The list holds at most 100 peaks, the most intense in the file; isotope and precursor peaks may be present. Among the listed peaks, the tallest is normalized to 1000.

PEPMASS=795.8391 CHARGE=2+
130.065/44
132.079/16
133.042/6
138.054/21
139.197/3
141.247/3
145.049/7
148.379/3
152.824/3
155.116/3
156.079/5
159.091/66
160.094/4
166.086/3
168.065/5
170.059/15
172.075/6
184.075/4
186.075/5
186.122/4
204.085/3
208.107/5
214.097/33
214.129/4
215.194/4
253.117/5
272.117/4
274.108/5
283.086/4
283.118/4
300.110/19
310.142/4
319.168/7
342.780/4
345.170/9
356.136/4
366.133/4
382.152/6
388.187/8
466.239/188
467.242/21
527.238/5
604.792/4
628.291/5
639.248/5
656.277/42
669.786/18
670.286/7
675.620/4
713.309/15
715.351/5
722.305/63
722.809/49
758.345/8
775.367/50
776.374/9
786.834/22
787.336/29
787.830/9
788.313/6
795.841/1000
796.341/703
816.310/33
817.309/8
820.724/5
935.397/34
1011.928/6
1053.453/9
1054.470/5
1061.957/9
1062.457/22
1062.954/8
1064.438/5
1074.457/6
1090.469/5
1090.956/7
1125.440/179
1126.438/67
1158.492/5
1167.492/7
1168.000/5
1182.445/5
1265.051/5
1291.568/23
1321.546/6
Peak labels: 166.086 y1 +F; 253.117 y2 +S; 466.239 y4 +GR; 775.367 y7 +PPD; 388.187 y7²⁺; 935.397 y8 +C[+57.0215]; 1064.438 y9 +E; 1291.568 y11 +VQ; 300.110 b2 +C[+39.9949]R; 527.238 b4 +VQ; 656.277 b5 +E; 816.310 b6 +C[+57.0215]; 1125.440 b9 +PPD; 1182.445 b10 +G; 669.786 b11²⁺ +R; 713.309 b12²⁺ +S; 758.345 y7-NH3; 283.086 b2-NH3; 382.152 b3-NH3; 639.248 b5-NH3; 1321.546 b11-NH3; 272.117 a2; 788.313 a6; 786.834 precursor-H2O²⁺; 787.336 precursor-NH3²⁺; 795.841 precursor²⁺; 214.129 int. GR; 133.042 imm(C(cam)); 467.242 y4 isotope; 670.286 b11²⁺ isotope; 776.374 y7 isotope; 796.341 precursor²⁺ isotope; 817.309 b6 isotope; 1126.438 b9 isotope
Peptide: C[+39.9949]RVQEC[+57.0215]PPDGRSF
Estimated confidence: 75%
Runners-up: anything else (prob. 25%)

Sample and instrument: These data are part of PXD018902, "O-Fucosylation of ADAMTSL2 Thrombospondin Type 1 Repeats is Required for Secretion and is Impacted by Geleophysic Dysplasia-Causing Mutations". The biological source of the sample is Mus musculus. The study maps glycan modifications on the thrombospondin type 1 repeats of ADAMTSL2, including O-fucosylation, glucose-fucose elongation, C-mannosylation and N-glycosylation. Recombinant mouse ADAMTSL2 (wild type or the geleophysic dysplasia mutant S641L) was expressed in HEK293T cells, purified and digested with trypsin or chymotrypsin for glycopeptide mass spectrometry. Sample conditions: strain: HEK293T (expression host); material: purified recombinant ADAMTSL2-Myc-6xHis protein. Protein cleavage by chymotrypsin. Which instrument and fragmentation? Q Exactive and HCD.